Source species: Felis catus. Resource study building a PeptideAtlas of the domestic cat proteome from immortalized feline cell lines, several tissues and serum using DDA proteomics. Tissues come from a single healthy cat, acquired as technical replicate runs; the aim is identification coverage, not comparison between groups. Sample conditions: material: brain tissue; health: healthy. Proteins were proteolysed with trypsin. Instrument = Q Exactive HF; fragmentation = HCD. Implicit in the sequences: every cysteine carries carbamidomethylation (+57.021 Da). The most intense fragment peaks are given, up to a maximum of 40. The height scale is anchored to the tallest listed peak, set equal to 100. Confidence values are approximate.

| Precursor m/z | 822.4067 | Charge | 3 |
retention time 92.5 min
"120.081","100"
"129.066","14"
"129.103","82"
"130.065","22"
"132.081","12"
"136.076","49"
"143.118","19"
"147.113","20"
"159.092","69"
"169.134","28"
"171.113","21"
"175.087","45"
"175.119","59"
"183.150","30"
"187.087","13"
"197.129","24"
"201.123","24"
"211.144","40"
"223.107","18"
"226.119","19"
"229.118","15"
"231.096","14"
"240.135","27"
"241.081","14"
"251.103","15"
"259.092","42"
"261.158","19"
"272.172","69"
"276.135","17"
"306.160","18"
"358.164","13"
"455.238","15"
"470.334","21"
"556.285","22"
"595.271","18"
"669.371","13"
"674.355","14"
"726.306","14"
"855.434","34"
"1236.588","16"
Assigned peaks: 147.113 y1 +K, 261.158 y2 +N, 455.238 y4 +GH, 556.285 y5 +T, 669.371 y6 +I, 855.434 y8 +GE, 129.103 y1-18, 240.135 b2-18, 223.107 b4-17^2, 276.135 int FGA, 120.081 imm(F), 159.092 imm(W)
Rank 1: EKFGAVFLWDSGSSVGEITGHNK, strong, 90%
Modified residues: none; Formula: C111H165N29O35; Mass error: -1.6 ppm; Share of listed intensity explained: 38%; Bond coverage: 6 of 22; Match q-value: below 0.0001; Source protein: WD repeat domain 1 (WDR1, A0ABI7ZXA9); Position in protein: 125-147; Species: Felis catus; Residues the ladder does not order: E1-V15, G16-E17, G20-H21